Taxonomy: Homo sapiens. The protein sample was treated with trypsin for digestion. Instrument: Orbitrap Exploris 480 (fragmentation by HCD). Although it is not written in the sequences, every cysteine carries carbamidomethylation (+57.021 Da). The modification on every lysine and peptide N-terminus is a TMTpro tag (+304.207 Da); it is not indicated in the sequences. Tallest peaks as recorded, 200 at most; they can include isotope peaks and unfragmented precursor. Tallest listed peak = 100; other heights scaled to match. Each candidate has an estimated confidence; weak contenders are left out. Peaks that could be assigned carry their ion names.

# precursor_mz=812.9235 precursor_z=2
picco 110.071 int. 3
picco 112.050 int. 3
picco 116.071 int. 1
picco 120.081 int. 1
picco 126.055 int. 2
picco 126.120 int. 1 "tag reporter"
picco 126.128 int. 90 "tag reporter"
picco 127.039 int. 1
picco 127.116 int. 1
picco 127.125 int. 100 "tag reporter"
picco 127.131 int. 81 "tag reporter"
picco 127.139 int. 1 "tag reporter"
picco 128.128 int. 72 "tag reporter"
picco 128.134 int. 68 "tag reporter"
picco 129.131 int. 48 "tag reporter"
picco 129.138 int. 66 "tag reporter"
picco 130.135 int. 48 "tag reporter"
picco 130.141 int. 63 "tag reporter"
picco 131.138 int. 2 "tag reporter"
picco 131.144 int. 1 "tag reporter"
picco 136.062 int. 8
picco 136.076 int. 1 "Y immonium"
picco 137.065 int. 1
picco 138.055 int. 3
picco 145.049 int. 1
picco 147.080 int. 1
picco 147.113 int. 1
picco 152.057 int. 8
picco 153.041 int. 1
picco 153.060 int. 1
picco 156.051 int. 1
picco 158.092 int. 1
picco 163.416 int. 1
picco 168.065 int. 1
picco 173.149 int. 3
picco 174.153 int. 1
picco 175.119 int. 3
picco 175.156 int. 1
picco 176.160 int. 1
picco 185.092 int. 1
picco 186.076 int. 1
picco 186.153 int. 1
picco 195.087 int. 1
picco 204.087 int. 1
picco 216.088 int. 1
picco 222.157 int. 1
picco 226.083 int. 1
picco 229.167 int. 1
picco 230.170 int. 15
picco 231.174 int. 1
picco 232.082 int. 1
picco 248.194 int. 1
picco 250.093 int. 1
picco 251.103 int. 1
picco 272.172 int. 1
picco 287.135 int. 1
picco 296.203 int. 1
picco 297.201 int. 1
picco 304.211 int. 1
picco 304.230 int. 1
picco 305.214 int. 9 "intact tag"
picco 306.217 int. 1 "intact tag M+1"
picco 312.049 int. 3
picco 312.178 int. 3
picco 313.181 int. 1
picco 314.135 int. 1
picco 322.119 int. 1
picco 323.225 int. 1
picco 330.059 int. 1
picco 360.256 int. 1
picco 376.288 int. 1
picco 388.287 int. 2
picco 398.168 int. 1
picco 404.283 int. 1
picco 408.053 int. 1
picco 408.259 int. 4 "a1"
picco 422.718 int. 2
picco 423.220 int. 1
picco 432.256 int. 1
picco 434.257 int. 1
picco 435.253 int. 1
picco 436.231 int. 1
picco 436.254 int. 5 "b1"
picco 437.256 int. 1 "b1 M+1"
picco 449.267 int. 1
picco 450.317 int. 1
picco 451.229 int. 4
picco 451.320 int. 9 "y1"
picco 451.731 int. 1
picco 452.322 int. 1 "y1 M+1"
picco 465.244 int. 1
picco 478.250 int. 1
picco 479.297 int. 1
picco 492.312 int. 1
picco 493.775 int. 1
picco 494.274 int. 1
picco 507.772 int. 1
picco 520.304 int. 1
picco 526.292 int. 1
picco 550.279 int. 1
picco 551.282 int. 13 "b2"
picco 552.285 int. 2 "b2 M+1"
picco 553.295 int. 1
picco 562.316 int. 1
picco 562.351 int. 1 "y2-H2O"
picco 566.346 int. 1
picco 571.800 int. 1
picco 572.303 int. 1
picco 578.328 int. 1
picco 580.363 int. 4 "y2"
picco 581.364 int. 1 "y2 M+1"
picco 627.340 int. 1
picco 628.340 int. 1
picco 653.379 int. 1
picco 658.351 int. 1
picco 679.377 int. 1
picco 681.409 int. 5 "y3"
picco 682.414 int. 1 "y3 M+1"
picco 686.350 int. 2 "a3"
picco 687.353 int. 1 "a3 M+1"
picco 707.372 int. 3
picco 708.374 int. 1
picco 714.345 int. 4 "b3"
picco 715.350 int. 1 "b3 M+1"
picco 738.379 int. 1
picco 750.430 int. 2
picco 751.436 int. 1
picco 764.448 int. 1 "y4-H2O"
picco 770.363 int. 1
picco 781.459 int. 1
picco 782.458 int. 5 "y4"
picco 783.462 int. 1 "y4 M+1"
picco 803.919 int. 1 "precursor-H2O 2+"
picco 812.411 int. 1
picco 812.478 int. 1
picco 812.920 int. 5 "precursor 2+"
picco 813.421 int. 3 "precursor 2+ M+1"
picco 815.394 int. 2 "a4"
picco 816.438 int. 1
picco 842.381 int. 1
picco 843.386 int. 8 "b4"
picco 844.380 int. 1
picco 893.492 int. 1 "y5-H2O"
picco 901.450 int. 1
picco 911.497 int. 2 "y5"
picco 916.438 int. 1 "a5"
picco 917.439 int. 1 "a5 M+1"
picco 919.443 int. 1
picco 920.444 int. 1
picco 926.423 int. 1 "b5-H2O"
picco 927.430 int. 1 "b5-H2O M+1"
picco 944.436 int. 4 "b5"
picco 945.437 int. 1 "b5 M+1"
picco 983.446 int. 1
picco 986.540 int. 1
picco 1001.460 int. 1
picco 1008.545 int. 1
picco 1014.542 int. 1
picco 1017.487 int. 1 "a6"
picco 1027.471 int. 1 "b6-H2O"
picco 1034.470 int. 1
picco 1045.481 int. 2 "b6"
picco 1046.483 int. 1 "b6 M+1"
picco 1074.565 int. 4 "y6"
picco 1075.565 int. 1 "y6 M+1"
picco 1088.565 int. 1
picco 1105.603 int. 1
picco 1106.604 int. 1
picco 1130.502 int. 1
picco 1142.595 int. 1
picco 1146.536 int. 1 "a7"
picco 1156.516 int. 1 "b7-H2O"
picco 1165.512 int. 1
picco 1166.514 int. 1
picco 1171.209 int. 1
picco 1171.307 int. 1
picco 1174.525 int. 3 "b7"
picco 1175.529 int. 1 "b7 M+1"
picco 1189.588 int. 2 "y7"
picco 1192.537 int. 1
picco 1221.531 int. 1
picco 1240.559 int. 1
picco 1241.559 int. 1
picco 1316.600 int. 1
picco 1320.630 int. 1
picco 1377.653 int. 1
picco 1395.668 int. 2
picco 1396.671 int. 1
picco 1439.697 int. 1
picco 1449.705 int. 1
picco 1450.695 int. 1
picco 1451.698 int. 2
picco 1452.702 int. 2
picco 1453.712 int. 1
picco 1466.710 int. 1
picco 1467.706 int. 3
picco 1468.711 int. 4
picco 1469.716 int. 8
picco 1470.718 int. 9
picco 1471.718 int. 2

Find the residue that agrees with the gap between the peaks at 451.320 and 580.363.
Taking the difference yields 129.043, in agreement with glutamate (E), residue mass 129.043.

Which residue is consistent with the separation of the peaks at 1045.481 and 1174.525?
Here the gap is 129.044, a match for glutamate (E) with its residue mass of 129.043.

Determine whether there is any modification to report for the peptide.
Modifications to report: none.

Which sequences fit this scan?
MDYETTEK (0.99)

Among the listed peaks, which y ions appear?
y1, y2, y3, y4, y5, y6 and y7.